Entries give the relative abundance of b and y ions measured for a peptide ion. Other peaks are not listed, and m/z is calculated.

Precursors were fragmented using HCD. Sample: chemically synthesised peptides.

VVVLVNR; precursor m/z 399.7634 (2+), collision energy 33
175.119 562 y_1
199.144 383 b_2
289.162 36 y_2
298.213 24 b_3
388.230 265 y_3
501.314 456 y_4
600.383 999 y_5
699.451 138 y_6

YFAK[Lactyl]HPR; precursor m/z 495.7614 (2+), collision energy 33
175.119 116 y_1
272.172 328 y_2
305.177 32 y_4++
311.139 148 b_2
340.696 85 y_5++
382.176 31 b_3
409.231 230 y_3
414.230 123 y_6++
609.347 174 y_4
680.384 999 y_5
827.452 351 y_6

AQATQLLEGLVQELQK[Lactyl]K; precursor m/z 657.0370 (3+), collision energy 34
147.113 217 y_1
200.103 739 b_2
271.140 188 b_3
294.689 108 y_4++
347.229 874 y_2
372.188 126 b_4
423.240 103 y_6++
472.774 90 y_7++
475.287 322 y_3
500.246 216 b_5
588.372 739 y_4
613.330 491 b_6
717.414 795 y_5
845.473 999 y_6
912.479 425 b_9
944.541 545 y_7
1025.563 110 b_10
1057.625 125 y_8
1114.647 364 y_9
1243.689 126 y_10